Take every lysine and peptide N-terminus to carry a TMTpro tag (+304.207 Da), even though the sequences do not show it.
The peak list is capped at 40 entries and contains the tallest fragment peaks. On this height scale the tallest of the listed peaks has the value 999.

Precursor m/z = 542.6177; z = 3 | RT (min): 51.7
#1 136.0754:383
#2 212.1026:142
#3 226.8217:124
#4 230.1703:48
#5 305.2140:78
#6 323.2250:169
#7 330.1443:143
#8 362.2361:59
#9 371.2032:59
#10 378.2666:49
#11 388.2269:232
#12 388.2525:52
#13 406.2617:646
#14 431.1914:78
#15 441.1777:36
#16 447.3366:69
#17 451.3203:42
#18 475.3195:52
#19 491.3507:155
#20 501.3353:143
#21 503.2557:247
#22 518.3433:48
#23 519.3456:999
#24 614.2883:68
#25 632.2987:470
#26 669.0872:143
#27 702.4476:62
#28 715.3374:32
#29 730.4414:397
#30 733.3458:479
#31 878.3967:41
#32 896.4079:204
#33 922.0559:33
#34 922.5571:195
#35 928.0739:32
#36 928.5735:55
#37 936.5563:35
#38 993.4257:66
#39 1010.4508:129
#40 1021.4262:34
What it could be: {"TLPNYTEDNVR": "near certain"}
Modifications: only the fixed ones
Formula: C64[13C]7H113N17[15N]2O24
Calculated monoisotopic mass: 1624.8381 Da
Precursor mass error: -4.2 ppm
Explained intensity: 78%
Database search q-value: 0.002
Neutral mass: 1624.831 Da
Stretches of unproven order: N9-R11
Assignments: [(136.0754, "imm. Y"), (212.1026, "internal PN"), (305.2140, "cleaved tag"), (371.2032, "y3-NH3"), (378.2666, "a1"), (388.2269, "y3"), (406.2617, "b1"), (491.3507, "a2"), (501.3353, "b2-H2O"), (503.2557, "y4"), (519.3456, "b2"), (614.2883, "y5-H2O"), (632.2987, "y5"), (702.4476, "a4"), (715.3374, "y6-H2O"), (730.4414, "b4"), (733.3458, "y6"), (878.3967, "y7-H2O"), (896.4079, "y7"), (993.4257, "y8-NH3"), (1010.4508, "y8")]

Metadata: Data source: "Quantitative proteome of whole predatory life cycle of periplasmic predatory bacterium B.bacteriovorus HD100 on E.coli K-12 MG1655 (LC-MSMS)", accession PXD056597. The sample was prepared from Bdellovibrio bacteriovorus HD100. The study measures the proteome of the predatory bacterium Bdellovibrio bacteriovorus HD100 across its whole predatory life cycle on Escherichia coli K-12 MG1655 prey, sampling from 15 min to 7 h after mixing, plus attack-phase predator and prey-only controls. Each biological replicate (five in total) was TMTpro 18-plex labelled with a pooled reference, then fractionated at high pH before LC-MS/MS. Sample details: strain: HD100 and K-12 MG1655; material: cell pellet; genotype: wild type; medium: Ca/HEPES buffer. Proteolytic enzyme: trypsin. Spectra from Orbitrap Fusion Lumos.